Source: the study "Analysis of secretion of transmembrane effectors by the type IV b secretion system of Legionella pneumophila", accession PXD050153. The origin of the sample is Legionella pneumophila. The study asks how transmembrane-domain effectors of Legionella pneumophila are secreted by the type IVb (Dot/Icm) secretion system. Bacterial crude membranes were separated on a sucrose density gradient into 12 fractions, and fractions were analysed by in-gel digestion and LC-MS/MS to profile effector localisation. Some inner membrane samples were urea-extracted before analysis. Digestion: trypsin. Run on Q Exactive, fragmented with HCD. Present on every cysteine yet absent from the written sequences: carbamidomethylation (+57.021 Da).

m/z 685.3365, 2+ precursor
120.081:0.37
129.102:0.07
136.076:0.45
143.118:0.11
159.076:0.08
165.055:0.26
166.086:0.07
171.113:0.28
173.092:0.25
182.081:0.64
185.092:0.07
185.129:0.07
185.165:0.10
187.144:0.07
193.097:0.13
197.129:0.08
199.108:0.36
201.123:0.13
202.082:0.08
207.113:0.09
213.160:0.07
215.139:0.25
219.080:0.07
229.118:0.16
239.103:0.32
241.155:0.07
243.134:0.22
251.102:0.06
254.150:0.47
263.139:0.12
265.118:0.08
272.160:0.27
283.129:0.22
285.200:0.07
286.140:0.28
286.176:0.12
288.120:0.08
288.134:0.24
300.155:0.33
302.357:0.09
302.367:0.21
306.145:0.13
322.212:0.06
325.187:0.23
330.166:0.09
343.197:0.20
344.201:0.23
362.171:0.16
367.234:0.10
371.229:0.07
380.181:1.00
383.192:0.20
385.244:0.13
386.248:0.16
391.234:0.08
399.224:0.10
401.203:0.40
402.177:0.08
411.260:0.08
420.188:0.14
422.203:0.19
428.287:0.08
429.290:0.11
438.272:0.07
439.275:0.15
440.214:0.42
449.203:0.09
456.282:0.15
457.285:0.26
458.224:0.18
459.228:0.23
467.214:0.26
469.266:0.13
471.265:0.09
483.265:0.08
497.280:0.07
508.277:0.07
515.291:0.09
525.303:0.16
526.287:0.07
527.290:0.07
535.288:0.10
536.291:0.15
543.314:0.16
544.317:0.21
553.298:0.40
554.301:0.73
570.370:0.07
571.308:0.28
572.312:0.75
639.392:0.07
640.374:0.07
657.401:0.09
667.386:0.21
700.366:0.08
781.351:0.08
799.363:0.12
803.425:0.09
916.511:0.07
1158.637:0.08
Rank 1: GTLEGIFANSPTY, probability 99%
Modifications: none; Elemental formula: C62H92N14O21; Precursor error: +1.7 ppm; Share of listed intensity explained: 40%; Bond coverage: 9 of 12; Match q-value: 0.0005; Peptide ends: one end was not made by the enzyme; Order not shown by the fragments: G1-T2, F7-N9
Fragment ions:
* 182.081 = y1
* 283.129 = y2
* 380.181 = y3
* 467.214 = y4
* 799.363 = y7
* 159.076 = b2
* 272.160 = b3
* 401.203 = b4
* 458.224 = b5
* 571.308 = b6
* 265.118 = y2-H2O
* 362.171 = y3-H2O
* 449.203 = y4-H2O
* 781.351 = y7-H2O
* 254.150 = b3-H2O
* 383.192 = b4-H2O
* 440.214 = b5-H2O
* 553.298 = b6-H2O
* 700.366 = b7-H2O
* 543.314 = a6
* 286.140 = SPT internal
* 300.155 = LEG internal
* 420.188 = FANS internal
* 120.081 = Imm-F
* 136.076 = Imm-Y